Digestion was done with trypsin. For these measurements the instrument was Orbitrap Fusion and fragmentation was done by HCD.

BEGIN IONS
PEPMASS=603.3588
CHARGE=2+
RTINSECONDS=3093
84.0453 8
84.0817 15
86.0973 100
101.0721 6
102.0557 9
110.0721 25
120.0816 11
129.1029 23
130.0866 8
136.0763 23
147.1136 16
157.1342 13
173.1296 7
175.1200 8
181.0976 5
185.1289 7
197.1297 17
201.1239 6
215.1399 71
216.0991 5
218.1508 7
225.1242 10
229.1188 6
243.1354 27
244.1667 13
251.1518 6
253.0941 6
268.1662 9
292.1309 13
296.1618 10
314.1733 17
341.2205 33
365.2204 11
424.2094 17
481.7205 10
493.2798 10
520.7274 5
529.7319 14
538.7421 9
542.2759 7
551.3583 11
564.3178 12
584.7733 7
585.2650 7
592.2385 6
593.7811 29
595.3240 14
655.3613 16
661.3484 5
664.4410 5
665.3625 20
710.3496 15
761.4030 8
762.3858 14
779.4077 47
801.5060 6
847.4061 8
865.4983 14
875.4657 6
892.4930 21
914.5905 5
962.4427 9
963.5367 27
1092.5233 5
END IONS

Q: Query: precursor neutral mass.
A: Subtract 1.00728 from the m/z and multiply the result by 2: 1204.703 Da.

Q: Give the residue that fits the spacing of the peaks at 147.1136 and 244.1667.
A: Observed 97.0531, residue mass 97.0528, matched to proline (P).

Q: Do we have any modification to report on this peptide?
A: Nope.

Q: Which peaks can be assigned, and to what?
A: 84.05: imm Q-NH3 | 84.08: imm K-NH3 | 86.10: imm L/I | 101.07: imm Q | 110.07: imm H | 129.10: y1-H2O | 130.09: y1-NH3 | 136.08: imm Y | 147.11: y1 | 244.17: y2 | 292.13: b2 | 341.22: y3 | 542.28: b4 | 551.36: y5 | 655.36: b5 | 664.44: y6 | 801.51: y7 | 865.50: b7 | 914.59: y8

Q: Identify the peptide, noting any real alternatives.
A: YQIHIPLPPK
Assignment confidence: 0.99
Further peaks fit a co-eluting peptide: ELALNTAQFAK (2+, m/z 603.33): 218.15: y2 | 243.14: b2 | 314.17: b3 | 365.22: y3 | 493.28: y4 | 564.32: y5 | 665.36: y6 | 779.41: y7 | 892.49: y8 | 963.54: y9